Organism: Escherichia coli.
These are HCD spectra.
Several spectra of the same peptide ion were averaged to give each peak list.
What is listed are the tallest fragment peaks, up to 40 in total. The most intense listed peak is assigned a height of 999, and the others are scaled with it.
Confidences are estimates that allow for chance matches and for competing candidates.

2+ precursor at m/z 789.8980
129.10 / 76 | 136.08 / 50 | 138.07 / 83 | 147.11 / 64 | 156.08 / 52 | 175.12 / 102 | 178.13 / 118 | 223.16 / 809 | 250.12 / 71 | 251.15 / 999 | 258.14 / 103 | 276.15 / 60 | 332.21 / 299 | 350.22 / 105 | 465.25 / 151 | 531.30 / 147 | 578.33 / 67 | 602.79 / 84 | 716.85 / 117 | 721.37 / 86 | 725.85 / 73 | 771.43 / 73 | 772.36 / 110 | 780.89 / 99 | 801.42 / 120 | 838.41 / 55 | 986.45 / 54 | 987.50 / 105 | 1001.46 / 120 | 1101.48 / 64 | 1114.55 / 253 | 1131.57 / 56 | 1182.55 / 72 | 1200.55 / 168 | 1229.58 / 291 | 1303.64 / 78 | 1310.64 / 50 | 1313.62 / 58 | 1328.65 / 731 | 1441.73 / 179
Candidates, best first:
* HLVDLYQQQGVEK + a sodium ion in place of a proton (+21.982 Da) (site open) 0.99
Species: Escherichia coli
Interpreted peaks: {"129.10": "y1-18", "136.08": "imm Y", "147.11": "y1", "223.16": "a2", "251.15": "b2", "332.21": "b3-18", "350.22": "b3", "465.25": "b4", "578.33": "b5", "716.85": "b12^2", "721.37": "y12^2", "780.89": "parent-18^2", "838.41": "y7", "1001.46": "y8", "1114.55": "y9", "1229.58": "y10", "1310.64": "y11-18", "1328.65": "y11", "1441.73": "y12"}